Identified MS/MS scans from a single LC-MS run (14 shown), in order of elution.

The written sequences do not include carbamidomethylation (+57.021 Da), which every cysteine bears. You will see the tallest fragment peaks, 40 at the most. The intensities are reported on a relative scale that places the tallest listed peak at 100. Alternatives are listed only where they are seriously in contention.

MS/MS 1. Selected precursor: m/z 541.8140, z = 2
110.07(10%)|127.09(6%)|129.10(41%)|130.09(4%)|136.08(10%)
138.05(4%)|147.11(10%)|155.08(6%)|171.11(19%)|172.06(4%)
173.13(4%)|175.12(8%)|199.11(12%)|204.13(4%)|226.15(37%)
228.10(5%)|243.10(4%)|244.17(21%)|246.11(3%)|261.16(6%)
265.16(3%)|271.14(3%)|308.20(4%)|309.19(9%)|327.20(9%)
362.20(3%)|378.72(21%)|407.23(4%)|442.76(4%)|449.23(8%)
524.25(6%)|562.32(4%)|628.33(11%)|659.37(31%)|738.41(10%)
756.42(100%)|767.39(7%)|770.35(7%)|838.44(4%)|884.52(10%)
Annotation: 147.11 = y1 +K; 204.13 = y2 +G; 261.16 = y3 +G; 362.20 = y4 +T; 449.23 = y5 +S; 562.32 = y6 +L; 659.37 = y7 +P; 756.42 = y8 +P; 378.72 = y8^2+; 884.52 = y9 +K; 442.76 = y9^2+; 199.11 = b2 +TP; 327.20 = b3 +K; 129.10 = y1-H2O; 130.09 = y1-NH3; 738.41 = y8-H2O; 309.19 = b3-H2O; 407.23 = b4-NH3; 171.11 = a2; 226.15 = PK internal; 228.10 = STG-H2O internal; 246.11 = STG internal; 308.20 = PPL internal
Likeliest peptide: TPKPPLSTGGK
Confidence: very high
Lower-ranked matches: none
Elemental formula: C48H83N13O15; Monoisotopic mass: 1081.6132 Da; Precursor error: +0.3 ppm

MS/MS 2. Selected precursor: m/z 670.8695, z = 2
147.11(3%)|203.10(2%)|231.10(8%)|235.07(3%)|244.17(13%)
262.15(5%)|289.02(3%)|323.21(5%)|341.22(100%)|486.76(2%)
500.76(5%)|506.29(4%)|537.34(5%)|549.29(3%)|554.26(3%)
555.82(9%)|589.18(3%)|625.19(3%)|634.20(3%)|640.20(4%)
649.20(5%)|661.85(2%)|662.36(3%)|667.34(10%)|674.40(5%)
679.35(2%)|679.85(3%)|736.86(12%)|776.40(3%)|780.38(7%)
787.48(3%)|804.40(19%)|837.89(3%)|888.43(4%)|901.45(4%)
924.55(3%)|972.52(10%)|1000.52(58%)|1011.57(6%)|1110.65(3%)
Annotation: 147.11 = y1 +K; 244.17 = y2 +P; 341.22 = y3 +P; 537.34 = y5 +PV; 674.40 = y6 +H; 787.48 = y7 +L; 924.55 = y8 +H; 1011.57 = y9 +S; 506.29 = y9^2+; 555.82 = y10^2+ +V; 231.10 = b2 +TE; 554.26 = b5 +VSH; 667.34 = b6 +L; 804.40 = b7 +H; 901.45 = b8 +P; 1000.52 = b9 +V; 500.76 = b9^2+; 549.29 = b10^2+ +P; 323.21 = y3-H2O; 203.10 = a2; 776.40 = a7; 972.52 = a9; 662.36 = precursor-NH3^2+
Likeliest peptide: TEVSHLHPVPPK
Confidence: very high
Lower-ranked matches: none
Elemental formula: C61H97N17O17; Monoisotopic mass: 1339.7248 Da; Precursor error: -0.3 ppm

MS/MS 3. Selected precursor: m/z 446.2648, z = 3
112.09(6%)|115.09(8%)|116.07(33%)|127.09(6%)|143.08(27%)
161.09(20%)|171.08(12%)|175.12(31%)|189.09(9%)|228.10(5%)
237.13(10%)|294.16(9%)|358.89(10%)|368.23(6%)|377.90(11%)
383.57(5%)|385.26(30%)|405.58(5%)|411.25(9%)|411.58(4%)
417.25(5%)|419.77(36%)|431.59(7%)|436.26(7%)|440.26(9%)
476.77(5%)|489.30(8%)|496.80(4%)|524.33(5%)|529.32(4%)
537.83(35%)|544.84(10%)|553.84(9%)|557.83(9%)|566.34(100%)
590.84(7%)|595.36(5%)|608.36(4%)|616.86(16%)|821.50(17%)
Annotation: 175.12 = y1 +R; 385.26 = y3 +PL; 419.77 = y7^2+; 383.57 = y10^3+ +GPR; 417.25 = y11^3+ +T; 189.09 = b2 +ST; 476.77 = b9^2+; 368.23 = y3-NH3; 524.33 = y4-NH3; 821.50 = y7-NH3; 411.25 = y7-NH3^2+; 489.30 = y8-NH3^2+; 537.83 = y9-NH3^2+; 566.34 = y10-NH3^2+; 616.86 = y11-NH3^2+; 171.08 = b2-H2O; 228.10 = b3-H2O; 161.09 = a2; 440.26 = precursor-H2O^3+; 112.09 = imm(R-NH3)
Likeliest peptide: STGPRPSLRPLR
Confidence: high
Lower-ranked matches: none
Elemental formula: C57H101N21O16; Monoisotopic mass: 1335.7735 Da; Precursor error: -0.7 ppm

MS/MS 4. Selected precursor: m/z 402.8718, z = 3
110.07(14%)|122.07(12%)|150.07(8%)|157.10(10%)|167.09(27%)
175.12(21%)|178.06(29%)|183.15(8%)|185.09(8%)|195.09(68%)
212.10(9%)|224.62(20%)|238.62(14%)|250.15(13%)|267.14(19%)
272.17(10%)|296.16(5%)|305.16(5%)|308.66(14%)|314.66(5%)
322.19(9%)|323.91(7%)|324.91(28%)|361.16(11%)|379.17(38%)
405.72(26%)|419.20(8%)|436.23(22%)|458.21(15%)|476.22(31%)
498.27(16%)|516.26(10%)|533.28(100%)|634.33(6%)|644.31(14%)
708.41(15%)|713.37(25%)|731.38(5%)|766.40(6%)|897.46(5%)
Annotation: 175.12 = y1 +R; 322.19 = y2 +F; 436.23 = y3 +N; 533.28 = y4 +P; 267.14 = y4^2+; 634.33 = y5 +T; 731.38 = y6 +P; 195.09 = b2 +GH; 379.17 = b4 +PS; 476.22 = b5 +P; 238.62 = b5^2+; 305.16 = y2-NH3; 419.20 = y3-NH3; 516.26 = y4-NH3; 308.66 = y5-H2O^2+; 713.37 = y6-H2O; 405.72 = y7-H2O^2+; 897.46 = y8-H2O; 361.16 = b4-H2O; 458.21 = b5-H2O; 167.09 = a2; 157.10 = PS-CO internal; 185.09 = PS internal; 212.10 = PN internal; 296.16 = PPT internal; 110.07 = imm(H)
Likeliest peptide: GHPSPPTPNFR
Confidence: very high
Lower-ranked matches: none
Elemental formula: C54H79N17O15; Monoisotopic mass: 1205.5942 Da; Precursor error: -0.5 ppm

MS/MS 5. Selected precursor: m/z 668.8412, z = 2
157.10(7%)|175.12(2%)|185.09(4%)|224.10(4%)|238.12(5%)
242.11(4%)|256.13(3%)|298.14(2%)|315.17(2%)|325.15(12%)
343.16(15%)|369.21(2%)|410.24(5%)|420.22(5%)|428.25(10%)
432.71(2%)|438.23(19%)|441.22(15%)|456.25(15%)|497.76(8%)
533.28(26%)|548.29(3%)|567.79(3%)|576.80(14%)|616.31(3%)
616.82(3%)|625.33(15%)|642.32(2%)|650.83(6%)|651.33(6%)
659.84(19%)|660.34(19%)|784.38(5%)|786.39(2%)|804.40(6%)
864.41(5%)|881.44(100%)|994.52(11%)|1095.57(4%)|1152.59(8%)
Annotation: 175.12 = y1 +R; 533.28 = y4 +PNF; 784.38 = y6 +NH; 881.44 = y7 +P; 441.22 = y7^2+; 994.52 = y8 +L; 497.76 = y8^2+; 1095.57 = y9 +T; 548.29 = y9^2+; 1152.59 = y10 +G; 576.80 = y10^2+; 625.33 = y11^2+ +P; 185.09 = b2 +SP; 242.11 = b3 +G; 343.16 = b4 +T; 456.25 = b5 +L; 804.40 = b8 +PNH; 864.41 = y7-NH3; 432.71 = y7-NH3^2+; 567.79 = y10-H2O^2+; 616.82 = y11-NH3^2+; 224.10 = b3-H2O; 325.15 = b4-H2O; 438.23 = b5-H2O; 786.39 = b8-H2O; 157.10 = a2; 315.17 = a4; 428.25 = a5; 659.84 = precursor-H2O^2+; 238.12 = PGT-H2O internal; 256.13 = PGT internal; 369.21 = PGTL internal; 660.34 = precursor-H2O^2+ M+1
Likeliest peptide: SPGTLPNHPNFR
Confidence: very high
Lower-ranked matches: none
Elemental formula: C59H89N19O17; Monoisotopic mass: 1335.6684 Da; Precursor error: -0.4 ppm

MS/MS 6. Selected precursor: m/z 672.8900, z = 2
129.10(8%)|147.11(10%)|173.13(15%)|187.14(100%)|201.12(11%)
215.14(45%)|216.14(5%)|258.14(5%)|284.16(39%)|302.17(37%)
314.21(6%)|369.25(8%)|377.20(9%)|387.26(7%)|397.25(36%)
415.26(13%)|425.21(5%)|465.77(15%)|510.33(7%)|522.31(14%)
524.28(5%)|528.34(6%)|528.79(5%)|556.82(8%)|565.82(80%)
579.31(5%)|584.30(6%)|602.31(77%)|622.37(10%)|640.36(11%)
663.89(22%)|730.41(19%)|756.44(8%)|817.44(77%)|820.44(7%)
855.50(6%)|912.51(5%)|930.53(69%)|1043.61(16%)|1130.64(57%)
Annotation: 147.11 = y1 +K; 377.20 = y3 +TE; 602.31 = y5 +PQ; 730.41 = y6 +K; 817.44 = y7 +S; 930.53 = y8 +L; 465.77 = y8^2+; 1043.61 = y9 +I; 522.31 = y9^2+; 1130.64 = y10 +S; 565.82 = y10^2+; 622.37 = y11^2+ +L; 215.14 = b2 +TL; 302.17 = b3 +S; 415.26 = b4 +I; 528.34 = b5 +L; 129.10 = y1-H2O; 258.14 = y2-H2O; 584.30 = y5-H2O; 912.51 = y8-H2O; 556.82 = y10-H2O^2+; 284.16 = b3-H2O; 397.25 = b4-H2O; 510.33 = b5-H2O; 187.14 = a2; 387.26 = a4; 663.89 = precursor-H2O^2+; 173.13 = LS-CO internal; 201.12 = LS internal; 216.14 = SK internal; 314.21 = LSI internal
Likeliest peptide: TLSILSKPQTEK
Confidence: very high
Lower-ranked matches: none
Elemental formula: C59H105N15O20; Monoisotopic mass: 1343.7660 Da; Precursor error: -0.4 ppm

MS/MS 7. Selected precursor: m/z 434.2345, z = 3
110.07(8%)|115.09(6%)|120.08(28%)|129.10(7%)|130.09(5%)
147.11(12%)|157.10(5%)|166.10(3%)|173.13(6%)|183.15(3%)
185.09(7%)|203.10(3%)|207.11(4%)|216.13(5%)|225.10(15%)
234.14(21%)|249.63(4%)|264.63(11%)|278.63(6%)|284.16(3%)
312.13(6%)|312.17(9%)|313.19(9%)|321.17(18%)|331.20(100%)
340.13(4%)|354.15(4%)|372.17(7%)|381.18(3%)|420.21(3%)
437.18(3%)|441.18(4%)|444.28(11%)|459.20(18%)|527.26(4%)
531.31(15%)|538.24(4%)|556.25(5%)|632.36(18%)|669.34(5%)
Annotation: 147.11 = y1 +K; 234.14 = y2 +S; 331.20 = y3 +P; 166.10 = y3^2+; 444.28 = y4 +L; 531.31 = y5 +S; 632.36 = y6 +T; 372.17 = b3 +FSH; 459.20 = b4 +S; 556.25 = b5 +P; 278.63 = b5^2+; 669.34 = b6 +L; 129.10 = y1-H2O; 130.09 = y1-NH3; 216.13 = y2-H2O; 313.19 = y3-H2O; 157.10 = y3-H2O^2+; 354.15 = b3-H2O; 441.18 = b4-H2O; 538.24 = b5-H2O; 420.21 = b8-H2O^2+; 207.11 = a2; 185.09 = SP internal; 225.10 = SH internal; 312.13 = SHS internal; 110.07 = imm(H); 120.08 = imm(F)
Likeliest peptide: FSHSPLTSLPSK
Confidence: very high
Lower-ranked matches: none
Elemental formula: C59H93N15O18; Monoisotopic mass: 1299.6823 Da; Precursor error: -0.5 ppm

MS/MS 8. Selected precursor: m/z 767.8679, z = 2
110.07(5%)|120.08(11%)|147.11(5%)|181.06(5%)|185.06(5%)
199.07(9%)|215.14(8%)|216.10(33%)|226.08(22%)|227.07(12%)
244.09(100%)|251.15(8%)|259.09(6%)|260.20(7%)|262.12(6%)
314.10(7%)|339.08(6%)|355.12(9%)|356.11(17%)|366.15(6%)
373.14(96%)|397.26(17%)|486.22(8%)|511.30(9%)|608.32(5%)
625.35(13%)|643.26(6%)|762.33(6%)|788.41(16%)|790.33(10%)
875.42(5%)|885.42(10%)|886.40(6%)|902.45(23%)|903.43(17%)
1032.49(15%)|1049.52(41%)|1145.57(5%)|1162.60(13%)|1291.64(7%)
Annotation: 147.11 = y1 +K; 260.20 = y2 +L; 397.26 = y3 +H; 511.30 = y4 +N; 625.35 = y5 +N; 788.41 = y6 +Y; 902.45 = y7 +N; 1049.52 = y8 +F; 1162.60 = y9 +I; 1291.64 = y10 +E; 244.09 = b2 +NE; 373.14 = b3 +E; 486.22 = b4 +I; 608.32 = y5-NH3; 885.42 = y7-NH3; 1032.49 = y8-NH3; 1145.57 = y9-NH3; 226.08 = b2-H2O; 227.07 = b2-NH3; 355.12 = b3-H2O; 356.11 = b3-NH3; 216.10 = a2; 251.15 = HL internal; 259.09 = EE internal; 262.12 = FN internal; 366.15 = NNH internal; 110.07 = imm(H); 120.08 = imm(F)
Likeliest peptide: NEEIFNYNNHLK
Confidence: very high
Lower-ranked matches: none
Elemental formula: C68H99N19O22; Monoisotopic mass: 1533.7212 Da; Precursor error: +0.0 ppm

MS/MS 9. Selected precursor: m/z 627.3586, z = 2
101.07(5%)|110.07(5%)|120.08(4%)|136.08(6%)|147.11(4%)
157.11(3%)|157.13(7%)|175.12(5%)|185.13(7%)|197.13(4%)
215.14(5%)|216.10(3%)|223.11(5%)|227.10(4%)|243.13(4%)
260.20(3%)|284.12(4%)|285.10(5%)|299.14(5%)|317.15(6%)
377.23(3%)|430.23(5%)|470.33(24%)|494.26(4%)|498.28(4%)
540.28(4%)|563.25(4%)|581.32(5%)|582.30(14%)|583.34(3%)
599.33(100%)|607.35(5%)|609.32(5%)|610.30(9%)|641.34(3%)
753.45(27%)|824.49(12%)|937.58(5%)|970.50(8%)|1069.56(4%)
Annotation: 147.11 = y1 +K; 260.20 = y2 +I; 470.33 = y4 +PL; 753.45 = y7 +PAD; 377.23 = y7^2+; 824.49 = y8 +A; 937.58 = y9 +L; 317.15 = b3 +TSQ; 430.23 = b4 +L; 299.14 = b3-H2O; 284.12 = PAD internal; 494.26 = PADPL internal; 607.35 = PADPLI internal; 101.07 = imm(Q)
Likeliest peptide: TSQLAPADPLIK
Confidence: very high
Lower-ranked matches: none
Elemental formula: C56H96N14O18; Monoisotopic mass: 1252.7027 Da; Precursor error: -0.0 ppm

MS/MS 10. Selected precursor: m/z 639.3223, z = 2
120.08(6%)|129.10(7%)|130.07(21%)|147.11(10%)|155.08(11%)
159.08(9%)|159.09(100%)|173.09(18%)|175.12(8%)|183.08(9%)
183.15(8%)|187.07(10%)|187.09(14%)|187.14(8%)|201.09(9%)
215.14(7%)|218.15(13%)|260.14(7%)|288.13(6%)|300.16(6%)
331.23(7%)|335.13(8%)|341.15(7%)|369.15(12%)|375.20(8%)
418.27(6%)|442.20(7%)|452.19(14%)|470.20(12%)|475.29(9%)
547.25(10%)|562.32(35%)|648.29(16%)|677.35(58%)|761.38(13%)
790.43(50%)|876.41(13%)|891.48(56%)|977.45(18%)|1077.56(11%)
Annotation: 147.11 = y1 +K; 218.15 = y2 +A; 331.23 = y3 +L; 418.27 = y4 +S; 475.29 = y5 +G; 562.32 = y6 +S; 677.35 = y7 +D; 790.43 = y8 +L; 891.48 = y9 +T; 1077.56 = y10 +W; 201.09 = b2 +EA; 129.10 = y1-H2O; 183.08 = b2-H2O; 369.15 = b3-H2O; 470.20 = b4-H2O; 173.09 = a2; 187.14 = TL-CO internal; 215.14 = TL internal; 260.14 = WT-CO internal; 288.13 = WT internal; 159.09 = imm(W)
Likeliest peptide: EAWTLDSGSLAK
Confidence: very high
Lower-ranked matches: none
Elemental formula: C56H88N14O20; Monoisotopic mass: 1276.6299 Da; Precursor error: +0.1 ppm

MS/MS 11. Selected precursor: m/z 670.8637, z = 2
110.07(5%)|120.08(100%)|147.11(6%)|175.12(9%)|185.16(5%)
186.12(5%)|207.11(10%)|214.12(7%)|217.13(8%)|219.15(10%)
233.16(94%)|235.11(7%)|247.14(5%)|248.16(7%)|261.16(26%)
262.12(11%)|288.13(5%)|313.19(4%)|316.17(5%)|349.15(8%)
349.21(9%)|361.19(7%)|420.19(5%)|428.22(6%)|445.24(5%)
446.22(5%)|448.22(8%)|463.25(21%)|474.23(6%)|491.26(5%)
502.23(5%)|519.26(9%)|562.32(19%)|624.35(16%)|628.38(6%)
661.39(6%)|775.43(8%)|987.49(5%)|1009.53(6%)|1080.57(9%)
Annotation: 147.11 = y1 +K; 248.16 = y2 +T; 349.21 = y3 +T; 463.25 = y4 +N; 562.32 = y5 +V; 661.39 = y6 +V; 775.43 = y7 +N; 1009.53 = y9 +SF; 1080.57 = y10 +A; 261.16 = b2 +FI; 445.24 = y4-H2O; 446.22 = y4-NH3; 233.16 = a2; 186.12 = NV-CO internal; 207.11 = SF-CO internal; 214.12 = NV internal; 235.11 = SF internal; 262.12 = FN internal; 313.19 = NVV internal; 349.15 = SFN internal; 361.19 = FNV internal; 420.19 = ASFN internal; 448.22 = SFNV internal; 120.08 = imm(F)
Likeliest peptide: FIASFNVVNTTK
Confidence: very high
Lower-ranked matches: none
Elemental formula: C62H97N15O18; Monoisotopic mass: 1339.7136 Da; Precursor error: -0.6 ppm

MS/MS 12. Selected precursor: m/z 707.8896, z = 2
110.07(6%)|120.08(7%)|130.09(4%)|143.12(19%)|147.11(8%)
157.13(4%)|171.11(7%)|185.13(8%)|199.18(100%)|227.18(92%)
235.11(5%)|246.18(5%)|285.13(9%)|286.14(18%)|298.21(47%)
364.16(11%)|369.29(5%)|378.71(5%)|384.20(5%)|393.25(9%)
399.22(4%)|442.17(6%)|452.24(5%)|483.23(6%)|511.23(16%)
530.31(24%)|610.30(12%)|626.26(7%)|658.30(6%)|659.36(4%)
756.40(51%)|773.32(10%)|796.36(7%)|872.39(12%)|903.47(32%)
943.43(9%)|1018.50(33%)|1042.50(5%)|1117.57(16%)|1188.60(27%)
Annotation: 147.11 = y1 +K; 246.18 = y2 +V; 393.25 = y3 +F; 530.31 = y4 +H; 756.40 = y6 +PE; 378.71 = y6^2+; 903.47 = y7 +F; 452.24 = y7^2+; 1018.50 = y8 +D; 1117.57 = y9 +V; 1188.60 = y10 +A; 227.18 = b2 +LL; 298.21 = b3 +A; 130.09 = y1-NH3; 199.18 = a2; 143.12 = AV-CO internal; 157.13 = LA-CO internal; 171.11 = AV internal; 185.13 = LA internal; 285.13 = HF internal; 286.14 = AVD internal; 364.16 = PEH internal; 384.20 = HFV internal; 399.22 = LAVD internal; 511.23 = FPEH internal; 610.30 = PEHFV internal; 110.07 = imm(H); 120.08 = imm(F)
Likeliest peptide: LLAVDFPEHFVK
Confidence: very high
Lower-ranked matches: none
Elemental formula: C69H103N15O17; Monoisotopic mass: 1413.7656 Da; Precursor error: -0.7 ppm

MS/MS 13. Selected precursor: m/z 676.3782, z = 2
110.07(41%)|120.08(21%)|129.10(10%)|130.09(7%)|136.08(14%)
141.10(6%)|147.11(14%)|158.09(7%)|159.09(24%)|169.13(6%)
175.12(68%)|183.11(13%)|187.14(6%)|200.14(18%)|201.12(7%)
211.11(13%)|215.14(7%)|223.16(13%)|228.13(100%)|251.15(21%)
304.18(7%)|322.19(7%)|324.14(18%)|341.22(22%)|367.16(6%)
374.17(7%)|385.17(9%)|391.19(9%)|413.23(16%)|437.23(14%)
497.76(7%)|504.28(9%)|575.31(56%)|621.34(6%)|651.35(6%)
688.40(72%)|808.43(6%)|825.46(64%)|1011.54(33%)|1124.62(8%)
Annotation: 175.12 = y1 +R; 391.19 = y3 +TD; 504.28 = y4 +I; 575.31 = y5 +A; 688.40 = y6 +L; 825.46 = y7 +H; 413.23 = y7^2+; 1011.54 = y8 +W; 1124.62 = y9 +L; 228.13 = b2 +IN; 341.22 = b3 +L; 158.09 = y1-NH3; 374.17 = y3-NH3; 808.43 = y7-NH3; 497.76 = y8-NH3^2+; 211.11 = b2-NH3; 200.14 = a2; 187.14 = IT-CO internal; 215.14 = IT internal; 223.16 = HL-CO internal; 251.15 = HL internal; 322.19 = HLA internal; 324.14 = WH internal; 437.23 = LWH internal; 110.07 = imm(H); 159.09 = imm(W)
Likeliest peptide: INLWHLAITDR
Confidence: very high
Lower-ranked matches: none
Elemental formula: C62H98N18O16; Monoisotopic mass: 1350.7408 Da; Precursor error: +0.8 ppm

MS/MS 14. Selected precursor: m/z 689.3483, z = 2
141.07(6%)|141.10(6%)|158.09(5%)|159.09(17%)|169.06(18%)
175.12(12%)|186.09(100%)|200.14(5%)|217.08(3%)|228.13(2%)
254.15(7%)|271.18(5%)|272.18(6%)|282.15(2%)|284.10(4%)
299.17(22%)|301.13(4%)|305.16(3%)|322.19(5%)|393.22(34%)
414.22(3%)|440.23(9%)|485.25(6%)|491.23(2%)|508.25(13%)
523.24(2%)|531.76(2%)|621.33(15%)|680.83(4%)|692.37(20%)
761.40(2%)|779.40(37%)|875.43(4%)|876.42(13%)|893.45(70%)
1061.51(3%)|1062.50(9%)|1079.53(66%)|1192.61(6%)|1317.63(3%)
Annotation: 175.12 = y1 +R; 322.19 = y2 +F; 393.22 = y3 +A; 508.25 = y4 +D; 621.33 = y5 +L; 692.37 = y6 +A; 779.40 = y7 +S; 893.45 = y8 +N; 1079.53 = y9 +W; 1192.61 = y10 +I; 186.09 = b2 +AN; 299.17 = b3 +I; 485.25 = b4 +W; 305.16 = y2-NH3; 491.23 = y4-NH3; 761.40 = y7-H2O; 875.43 = y8-H2O; 876.42 = y8-NH3; 1061.51 = y9-H2O; 1062.50 = y9-NH3; 531.76 = y9-NH3^2+; 169.06 = b2-NH3; 282.15 = b3-NH3; 158.09 = a2; 271.18 = a3; 680.83 = precursor-NH3^2+; 200.14 = NI-CO internal; 228.13 = NI internal; 301.13 = WN internal; 159.09 = imm(W)
Likeliest peptide: ANIWNSALDAFR
Confidence: very high
Lower-ranked matches: none
Elemental formula: C62H92N18O18; Monoisotopic mass: 1376.6837 Da; Precursor error: -1.2 ppm

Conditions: Fragmentation technique: HCD. The peptides are synthetic standards.